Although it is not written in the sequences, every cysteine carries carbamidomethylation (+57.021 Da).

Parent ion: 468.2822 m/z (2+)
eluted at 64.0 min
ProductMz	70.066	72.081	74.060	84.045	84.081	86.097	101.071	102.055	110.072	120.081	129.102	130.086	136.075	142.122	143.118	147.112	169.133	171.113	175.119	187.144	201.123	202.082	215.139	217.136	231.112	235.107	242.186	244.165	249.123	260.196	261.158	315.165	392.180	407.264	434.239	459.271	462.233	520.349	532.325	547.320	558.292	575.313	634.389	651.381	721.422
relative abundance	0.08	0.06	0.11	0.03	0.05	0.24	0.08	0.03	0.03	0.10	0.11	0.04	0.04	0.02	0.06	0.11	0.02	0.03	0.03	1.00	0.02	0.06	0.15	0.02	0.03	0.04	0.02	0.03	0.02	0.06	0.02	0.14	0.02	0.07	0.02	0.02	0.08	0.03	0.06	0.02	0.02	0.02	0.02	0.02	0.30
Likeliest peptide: TLSNLFLK
Estimated confidence: 99%
Also possible: none in contention
PTMs: none | Elemental formula: C44H74N10O12 | Monoisotopic mass: 934.5488 Da | Matched intensity: 77% | Bond coverage: 6 of 7 | From protein: Phosphoglucomutase-2 (100117450, A0A7M7LLI5) | Protein positions: 44-51 | Species: Nasonia vitripennis | Neutral mass: 934.550 Da
Labelled peaks:
74.060 → a1
84.081 → imm. K-NH3
86.097 → imm. L/I
120.081 → imm. F
129.102 → y1-H2O
130.086 → y1-NH3
147.112 → y1
187.144 → a2
201.123 → internal-LS
202.082 → internal-SN
215.139 → b2
242.186 → y2-H2O
260.196 → y2
261.158 → internal-LF
315.165 → internal-LSN
407.264 → y3
459.271 → prec-H2O^2+
462.233 → internal-SNLF
520.349 → y4
634.389 → y5
721.422 → y6

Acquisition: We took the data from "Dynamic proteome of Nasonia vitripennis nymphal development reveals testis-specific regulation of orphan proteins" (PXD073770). Species of origin: Nasonia vitripennis. Enzyme: trypsin. Run on Q Exactive HF.